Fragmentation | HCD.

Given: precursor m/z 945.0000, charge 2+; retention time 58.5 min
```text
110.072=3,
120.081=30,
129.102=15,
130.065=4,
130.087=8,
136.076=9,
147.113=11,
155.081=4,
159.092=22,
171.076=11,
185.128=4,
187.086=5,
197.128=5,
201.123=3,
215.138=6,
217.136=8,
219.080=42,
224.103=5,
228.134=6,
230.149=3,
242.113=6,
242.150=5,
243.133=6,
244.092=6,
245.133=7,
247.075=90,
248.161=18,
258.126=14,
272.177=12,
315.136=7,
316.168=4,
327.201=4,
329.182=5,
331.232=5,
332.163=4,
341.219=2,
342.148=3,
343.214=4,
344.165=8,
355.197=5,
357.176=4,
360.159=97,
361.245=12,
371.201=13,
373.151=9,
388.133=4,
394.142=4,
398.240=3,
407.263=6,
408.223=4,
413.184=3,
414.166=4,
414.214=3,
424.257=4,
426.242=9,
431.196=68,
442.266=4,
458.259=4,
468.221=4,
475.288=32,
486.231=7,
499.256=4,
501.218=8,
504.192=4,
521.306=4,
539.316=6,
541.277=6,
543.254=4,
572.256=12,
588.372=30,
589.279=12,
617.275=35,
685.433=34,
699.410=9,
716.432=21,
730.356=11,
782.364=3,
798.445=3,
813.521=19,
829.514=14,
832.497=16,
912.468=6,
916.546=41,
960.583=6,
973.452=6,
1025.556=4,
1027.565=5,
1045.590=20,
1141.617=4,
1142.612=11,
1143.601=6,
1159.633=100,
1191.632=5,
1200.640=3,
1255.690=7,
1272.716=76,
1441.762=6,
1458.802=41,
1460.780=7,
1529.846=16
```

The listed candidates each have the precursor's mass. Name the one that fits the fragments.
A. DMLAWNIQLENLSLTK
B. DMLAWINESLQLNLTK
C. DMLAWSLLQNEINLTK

The answer is B, DMLAWINESLQLNLTK. Ion matches (b and y): 11 for A, 19 for B and 12 for C.

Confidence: confident, 99%
Peak assignments: y1-H2O 129.102; y1-NH3 130.087; y1 147.113; immonium W 159.092; internal LA 185.128; internal LT-H2O 197.128; internal SL 201.123; internal LT 215.138; internal ML-CO 217.136; a2 219.080; internal IN 228.134; y2-H2O 230.149; internal LQ 242.150; internal NE 244.092; internal ML 245.133; b2 247.075; y2 248.161; internal AW 258.126; internal MLA 316.168; internal SLQ 329.182; a3 332.163; internal LNL 341.219; b3-H2O 342.148; internal INE 357.176; b3 360.159; y3 361.245; b4-H2O 413.184; internal WIN 414.214; b4 431.196; internal SLQL 442.266; y4-NH3 458.259; y4 475.288; internal WINE 543.254; y5 588.372; a5 589.279; b5 617.275; y6-NH3 699.410; y6 716.432; b6 730.356; y7 829.514; y8 916.546; b8 973.452; y9 1045.590; y10-H2O 1141.617; y10-NH3 1142.612; y10 1159.633; y11-NH3 1255.690; y11 1272.716; y12-NH3 1441.762; y12 1458.802; y13 1529.846